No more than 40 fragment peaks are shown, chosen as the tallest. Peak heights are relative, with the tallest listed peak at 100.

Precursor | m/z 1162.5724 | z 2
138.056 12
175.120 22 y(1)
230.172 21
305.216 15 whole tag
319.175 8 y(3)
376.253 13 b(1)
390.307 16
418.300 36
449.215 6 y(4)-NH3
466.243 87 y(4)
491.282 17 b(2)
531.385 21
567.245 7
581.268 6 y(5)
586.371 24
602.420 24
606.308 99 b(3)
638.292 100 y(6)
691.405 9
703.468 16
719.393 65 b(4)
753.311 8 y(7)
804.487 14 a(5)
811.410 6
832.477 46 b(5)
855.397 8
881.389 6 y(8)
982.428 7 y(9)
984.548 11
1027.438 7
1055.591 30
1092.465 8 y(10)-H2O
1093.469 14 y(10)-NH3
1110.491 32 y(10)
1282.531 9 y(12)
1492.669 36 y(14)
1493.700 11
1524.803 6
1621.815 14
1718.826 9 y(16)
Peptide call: [+304.2071]-ADDLLPLGDQTQDGDFGSR, firm, 99%
Formula: C92[13C]7H155N25[15N]2O37
Cleavages seen: 15 of 18
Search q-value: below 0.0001
Source protein: U4/U6.U5 tri-snRNP-associated protein 1 (Sart1, Q9Z315)
Organism: Mus musculus
Precursor neutral mass: 2323.130 Da
Order taken from the database: P6-L7, G8-D9, G17-S18

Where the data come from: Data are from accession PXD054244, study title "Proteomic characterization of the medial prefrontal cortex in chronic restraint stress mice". Sample: Mus musculus. Sample details: material: medial prefrontal cortex. Proteins were subjected to digestion with trypsin. The instrument in this experiment was Orbitrap Fusion Lumos.